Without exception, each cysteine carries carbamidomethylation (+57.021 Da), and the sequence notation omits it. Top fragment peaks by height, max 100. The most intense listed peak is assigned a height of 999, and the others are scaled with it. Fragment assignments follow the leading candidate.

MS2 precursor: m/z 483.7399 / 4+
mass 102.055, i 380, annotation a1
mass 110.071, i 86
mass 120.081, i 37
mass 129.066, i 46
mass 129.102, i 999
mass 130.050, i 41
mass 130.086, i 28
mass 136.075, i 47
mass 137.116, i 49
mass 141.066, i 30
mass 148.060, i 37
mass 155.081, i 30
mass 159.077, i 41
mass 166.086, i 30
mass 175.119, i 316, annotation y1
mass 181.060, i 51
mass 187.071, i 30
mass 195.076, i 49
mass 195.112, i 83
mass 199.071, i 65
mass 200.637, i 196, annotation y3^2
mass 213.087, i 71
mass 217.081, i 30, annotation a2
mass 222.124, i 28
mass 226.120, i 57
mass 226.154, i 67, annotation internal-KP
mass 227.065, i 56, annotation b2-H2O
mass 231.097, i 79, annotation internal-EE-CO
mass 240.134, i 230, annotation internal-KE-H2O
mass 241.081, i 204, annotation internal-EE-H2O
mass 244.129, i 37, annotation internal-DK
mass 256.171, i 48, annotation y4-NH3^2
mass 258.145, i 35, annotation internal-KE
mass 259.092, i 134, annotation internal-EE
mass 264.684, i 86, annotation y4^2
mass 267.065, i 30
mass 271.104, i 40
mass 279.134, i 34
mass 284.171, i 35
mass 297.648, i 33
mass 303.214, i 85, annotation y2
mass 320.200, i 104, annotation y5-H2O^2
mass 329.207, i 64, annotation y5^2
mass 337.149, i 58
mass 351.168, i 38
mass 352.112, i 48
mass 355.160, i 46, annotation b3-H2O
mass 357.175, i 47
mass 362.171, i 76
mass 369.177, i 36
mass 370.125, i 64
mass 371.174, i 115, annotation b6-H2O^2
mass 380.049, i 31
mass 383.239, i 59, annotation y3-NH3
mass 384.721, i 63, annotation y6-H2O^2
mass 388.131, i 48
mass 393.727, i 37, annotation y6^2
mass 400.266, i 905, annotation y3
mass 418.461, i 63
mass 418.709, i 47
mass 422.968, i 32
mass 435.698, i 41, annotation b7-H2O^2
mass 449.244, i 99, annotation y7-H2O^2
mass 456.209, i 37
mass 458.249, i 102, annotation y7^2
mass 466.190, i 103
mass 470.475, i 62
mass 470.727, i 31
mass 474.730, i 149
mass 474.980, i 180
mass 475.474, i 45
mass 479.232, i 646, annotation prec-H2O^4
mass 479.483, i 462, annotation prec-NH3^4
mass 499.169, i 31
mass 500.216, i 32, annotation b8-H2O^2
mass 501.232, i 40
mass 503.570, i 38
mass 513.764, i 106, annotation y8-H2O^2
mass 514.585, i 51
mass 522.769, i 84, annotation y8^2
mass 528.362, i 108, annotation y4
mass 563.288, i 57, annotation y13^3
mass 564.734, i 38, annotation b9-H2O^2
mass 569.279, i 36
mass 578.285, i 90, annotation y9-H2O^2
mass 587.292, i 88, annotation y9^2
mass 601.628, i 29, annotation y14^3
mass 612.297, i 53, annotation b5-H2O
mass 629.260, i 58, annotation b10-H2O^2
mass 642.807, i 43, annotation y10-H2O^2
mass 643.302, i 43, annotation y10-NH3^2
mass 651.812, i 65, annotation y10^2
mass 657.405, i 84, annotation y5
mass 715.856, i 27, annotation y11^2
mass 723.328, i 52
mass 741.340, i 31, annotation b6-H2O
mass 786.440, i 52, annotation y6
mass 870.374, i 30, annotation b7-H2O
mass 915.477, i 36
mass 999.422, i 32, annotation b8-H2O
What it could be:
#1 EDKEKEEEEEEKPKR, probability 99%
Monoisotopic mass: 1930.9120 Da
Matched intensity: 62%
Taxon: Homo sapiens

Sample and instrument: Sample: Homo sapiens. The protease used was trypsin. Tandem mass spectra were obtained by HCD.